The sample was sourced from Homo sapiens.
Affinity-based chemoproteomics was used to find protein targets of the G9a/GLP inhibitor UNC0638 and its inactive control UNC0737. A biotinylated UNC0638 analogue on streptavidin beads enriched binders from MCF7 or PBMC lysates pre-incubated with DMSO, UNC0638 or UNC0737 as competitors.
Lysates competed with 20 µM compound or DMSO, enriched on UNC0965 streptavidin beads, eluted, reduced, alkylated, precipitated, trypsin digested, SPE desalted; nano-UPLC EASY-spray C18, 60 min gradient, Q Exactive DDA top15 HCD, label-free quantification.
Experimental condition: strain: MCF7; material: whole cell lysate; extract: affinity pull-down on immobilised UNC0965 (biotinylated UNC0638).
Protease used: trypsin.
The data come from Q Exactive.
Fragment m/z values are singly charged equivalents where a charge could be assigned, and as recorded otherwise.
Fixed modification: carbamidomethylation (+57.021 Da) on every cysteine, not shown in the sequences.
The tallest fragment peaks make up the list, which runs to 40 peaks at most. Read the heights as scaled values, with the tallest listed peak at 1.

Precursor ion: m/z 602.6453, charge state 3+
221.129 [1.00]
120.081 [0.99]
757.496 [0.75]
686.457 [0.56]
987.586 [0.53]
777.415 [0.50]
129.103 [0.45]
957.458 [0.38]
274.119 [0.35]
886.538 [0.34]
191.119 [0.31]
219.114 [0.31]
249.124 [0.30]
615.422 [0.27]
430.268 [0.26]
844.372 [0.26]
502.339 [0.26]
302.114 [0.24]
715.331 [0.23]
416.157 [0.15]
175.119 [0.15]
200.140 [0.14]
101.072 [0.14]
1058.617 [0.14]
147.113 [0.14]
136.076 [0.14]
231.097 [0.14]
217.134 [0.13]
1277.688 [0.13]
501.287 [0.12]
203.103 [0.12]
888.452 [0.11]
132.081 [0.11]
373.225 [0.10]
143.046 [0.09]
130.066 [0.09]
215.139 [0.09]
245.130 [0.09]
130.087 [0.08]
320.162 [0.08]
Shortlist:
1. DWNIPFKQPSYPSVK (prob. 90%)
PTMs: none
Calculated mass: 1804.9148 Da
Share of listed intensity explained: 36%
Backbone bonds with an ion: 6 of 14
Source protein: MKI67 FHA domain-interacting nucleolar phosphoprotein (NIFK, Q9BYG3)
Neutral mass: 1804.914 Da
Fragment matches: imm(Q) at 101.072; imm(F) at 120.081; y1-H2O at 129.103; y1-NH3 at 130.087; imm(Y) at 136.076; y1 at 147.113; a2 at 274.119; b2 at 302.114; internal-PFK at 373.225; b3 at 416.157; y4 at 430.268; internal-PFKQ at 501.287; y7 at 777.415; y8-NH3 at 888.452; y11 at 1277.688